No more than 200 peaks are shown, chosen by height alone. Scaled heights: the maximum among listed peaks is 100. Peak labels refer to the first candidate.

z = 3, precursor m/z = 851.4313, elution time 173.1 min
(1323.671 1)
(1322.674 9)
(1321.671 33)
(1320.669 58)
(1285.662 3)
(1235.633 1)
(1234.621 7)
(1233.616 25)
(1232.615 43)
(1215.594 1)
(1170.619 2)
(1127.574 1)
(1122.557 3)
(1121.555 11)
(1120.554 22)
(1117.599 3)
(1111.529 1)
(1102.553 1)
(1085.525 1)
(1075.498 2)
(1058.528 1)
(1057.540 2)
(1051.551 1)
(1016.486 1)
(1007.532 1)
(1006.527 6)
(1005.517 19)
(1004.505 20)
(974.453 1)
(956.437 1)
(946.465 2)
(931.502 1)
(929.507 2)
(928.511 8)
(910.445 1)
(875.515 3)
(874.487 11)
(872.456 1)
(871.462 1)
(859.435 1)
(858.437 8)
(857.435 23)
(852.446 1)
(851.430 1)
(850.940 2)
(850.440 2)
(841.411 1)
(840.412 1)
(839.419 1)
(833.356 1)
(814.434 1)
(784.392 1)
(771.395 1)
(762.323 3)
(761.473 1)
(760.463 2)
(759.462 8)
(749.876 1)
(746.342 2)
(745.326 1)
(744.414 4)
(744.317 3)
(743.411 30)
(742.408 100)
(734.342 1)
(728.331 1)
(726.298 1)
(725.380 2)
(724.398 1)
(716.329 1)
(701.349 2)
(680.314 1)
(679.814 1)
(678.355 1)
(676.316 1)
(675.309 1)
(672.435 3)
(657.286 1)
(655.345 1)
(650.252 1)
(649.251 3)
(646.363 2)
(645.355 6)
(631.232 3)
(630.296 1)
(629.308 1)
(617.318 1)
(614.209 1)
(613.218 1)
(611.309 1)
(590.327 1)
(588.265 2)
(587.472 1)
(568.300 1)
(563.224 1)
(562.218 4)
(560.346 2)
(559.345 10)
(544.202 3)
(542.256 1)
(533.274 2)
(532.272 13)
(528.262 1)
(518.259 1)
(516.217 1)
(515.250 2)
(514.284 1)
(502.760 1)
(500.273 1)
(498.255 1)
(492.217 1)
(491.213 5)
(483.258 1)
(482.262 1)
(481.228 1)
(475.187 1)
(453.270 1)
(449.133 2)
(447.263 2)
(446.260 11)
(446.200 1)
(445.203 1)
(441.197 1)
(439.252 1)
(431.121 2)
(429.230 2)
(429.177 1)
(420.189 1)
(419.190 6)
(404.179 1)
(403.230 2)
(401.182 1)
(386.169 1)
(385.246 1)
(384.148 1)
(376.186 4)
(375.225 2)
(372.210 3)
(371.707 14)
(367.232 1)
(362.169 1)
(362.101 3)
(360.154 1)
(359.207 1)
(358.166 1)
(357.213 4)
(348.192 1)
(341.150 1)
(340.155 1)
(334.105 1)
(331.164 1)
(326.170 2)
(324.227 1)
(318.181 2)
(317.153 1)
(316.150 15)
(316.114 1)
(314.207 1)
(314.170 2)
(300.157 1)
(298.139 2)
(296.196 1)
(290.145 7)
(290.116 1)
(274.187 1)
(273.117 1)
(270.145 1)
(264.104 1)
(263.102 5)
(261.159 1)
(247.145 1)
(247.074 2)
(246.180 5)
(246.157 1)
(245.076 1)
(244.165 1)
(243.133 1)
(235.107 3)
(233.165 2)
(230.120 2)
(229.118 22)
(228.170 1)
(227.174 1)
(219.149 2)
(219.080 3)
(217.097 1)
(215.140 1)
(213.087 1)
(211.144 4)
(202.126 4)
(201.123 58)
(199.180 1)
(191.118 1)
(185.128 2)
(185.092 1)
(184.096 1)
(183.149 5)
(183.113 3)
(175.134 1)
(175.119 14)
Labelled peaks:
y2	246.180
y3	375.225
y4	446.260
y5	559.345
y6	672.435
y7	759.462
y8	874.487
y10	1120.554
y11(2+)	617.318
y12	1320.669
y15(2+)	839.419
b4	429.230
y2-H2O	228.170
y3-H2O	357.213
y10-H2O	1102.553
b2-H2O	213.087
internal SII-H2O	296.196
internal SLD-H2O	298.139
internal AEV	300.157
internal IAE	314.170
internal SII	314.207
internal SLD	316.150
internal SMD	334.105
internal DMD	362.101
internal SIIA	385.246
internal DMDS	449.133
internal LDMD	475.187
internal SLD+i	317.153
y4+i	447.263
y5+i	560.346
y7+i	760.463
y7+2i	761.473
y10+i	1121.555
y10+2i	1122.557
y12+i	1321.671
y12+2i	1322.674
y12+3i	1323.671
Candidate: [Acetyl]-TSVVLSMDNSRSLDMDSIIAEVK, probability 0.90
Modifications: acetylation on the N-terminus
Molecular formula: C106H182N28O40S2
Error: +8.3 ppm
Backbone bonds with an ion: 12 of 22
Source protein: Keratin, type II cytoskeletal 8 (KRT8, P05787)
Location: 242-264
Protein's organism: Homo sapiens

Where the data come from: The origin of the sample is Homo sapiens. Experimental condition: material: colon mucosa biopsy; clinical group: rheumatoid arthritis, gastrointestinal healthy; method: label-free LC-MS/MS, Q Exactive Plus, positive DDA. Precursor fragmentation: HCD.